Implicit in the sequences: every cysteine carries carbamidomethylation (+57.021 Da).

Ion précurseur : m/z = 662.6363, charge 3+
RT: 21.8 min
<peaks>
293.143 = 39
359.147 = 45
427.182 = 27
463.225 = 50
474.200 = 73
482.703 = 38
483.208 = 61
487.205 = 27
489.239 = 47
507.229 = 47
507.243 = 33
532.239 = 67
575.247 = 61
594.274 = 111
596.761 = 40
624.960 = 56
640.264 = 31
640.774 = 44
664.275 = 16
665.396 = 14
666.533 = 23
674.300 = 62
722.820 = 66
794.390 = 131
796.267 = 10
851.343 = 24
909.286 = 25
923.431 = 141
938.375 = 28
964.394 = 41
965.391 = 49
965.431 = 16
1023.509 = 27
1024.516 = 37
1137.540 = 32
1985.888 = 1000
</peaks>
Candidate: [+42.0106]-AQTHHTMDVESLSSSEGK
How sure: 90%
Chemical formula: C80H128N24O33S
Calculated monoisotopic mass: 1984.8796 Da
Error: +3.7 ppm
From protein: GPR1/FUN34/yaaH family protein (CHLRE_17g702900v5, A0A2K3CP17)
Position in protein: 2-19
Marked peaks:
<peaks>
293.143 = 39 = none
359.147 = 45 = none
427.182 = 27 = none
463.225 = 50 = none
474.200 = 73 = none
482.703 = 38 = b8^2
483.208 = 61 = none
487.205 = 27 = none
489.239 = 47 = y5-H2O
507.229 = 47 = none
507.243 = 33 = y5
532.239 = 67 = b9^2
575.247 = 61 = none
594.274 = 111 = y6
596.761 = 40 = b10^2
624.960 = 56 = none
640.264 = 31 = b11^2
640.774 = 44 = none
664.275 = 16 = none
665.396 = 14 = none
666.533 = 23 = none
674.300 = 62 = none
722.820 = 66 = none
794.390 = 131 = y8
796.267 = 10 = none
851.343 = 24 = none
909.286 = 25 = none
923.431 = 141 = y9
938.375 = 28 = none
964.394 = 41 = b8
965.391 = 49 = b8 isotope
965.431 = 16 = none
1023.509 = 27 = none
1024.516 = 37 = none
1137.540 = 32 = y11
1985.888 = 1000 = parent
</peaks>

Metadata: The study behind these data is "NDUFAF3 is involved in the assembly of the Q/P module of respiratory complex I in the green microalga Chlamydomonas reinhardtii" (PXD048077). Organism(s): Chlamydomonas reinhardtii. The sample: material: purified mitochondria; extract: immunoprecipitation eluate. The peptides come from proteins digested with trypsin. MS/MS acquired on Q Exactive.